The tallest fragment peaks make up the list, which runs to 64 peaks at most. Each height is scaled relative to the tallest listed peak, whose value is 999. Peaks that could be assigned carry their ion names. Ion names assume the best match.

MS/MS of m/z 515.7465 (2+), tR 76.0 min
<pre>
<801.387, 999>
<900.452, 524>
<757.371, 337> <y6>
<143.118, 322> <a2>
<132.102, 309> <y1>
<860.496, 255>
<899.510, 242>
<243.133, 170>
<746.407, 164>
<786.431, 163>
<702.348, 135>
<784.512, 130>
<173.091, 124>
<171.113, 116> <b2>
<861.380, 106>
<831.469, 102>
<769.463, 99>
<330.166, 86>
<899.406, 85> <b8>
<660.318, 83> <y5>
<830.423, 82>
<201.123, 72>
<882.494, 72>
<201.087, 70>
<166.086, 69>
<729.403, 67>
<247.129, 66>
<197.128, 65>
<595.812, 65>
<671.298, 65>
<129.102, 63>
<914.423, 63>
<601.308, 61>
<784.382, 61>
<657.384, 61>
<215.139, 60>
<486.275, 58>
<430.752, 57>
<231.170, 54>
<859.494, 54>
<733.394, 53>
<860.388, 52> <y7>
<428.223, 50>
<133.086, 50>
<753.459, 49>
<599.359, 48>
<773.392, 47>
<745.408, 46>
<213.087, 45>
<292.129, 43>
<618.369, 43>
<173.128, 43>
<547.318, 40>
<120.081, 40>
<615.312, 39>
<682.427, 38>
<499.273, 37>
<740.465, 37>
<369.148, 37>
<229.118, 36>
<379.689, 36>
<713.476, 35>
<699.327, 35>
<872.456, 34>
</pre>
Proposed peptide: VACPPMYHL
Chance of being right: 90%
Mods: none | Molecular formula: C47H71N11O11S2 | Calculated mass: 1029.4776 Da | Precursor error: +0.8 ppm | Explained intensity: 19% | Cleavages seen: 4 of 8 | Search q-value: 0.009 | Source protein: Ubiquitin carboxyl-terminal hydrolase 10 (USP10, Q14694) | Protein positions: 434-442 | Residues whose order the peaks leave open: V1-A2, P5-H8

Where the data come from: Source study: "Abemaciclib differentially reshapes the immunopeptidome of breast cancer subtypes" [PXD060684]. Sampled organism(s): Homo sapiens. Digestion: none; peptides measured without protease treatment. Tandem mass spectra were obtained on LTQ FT.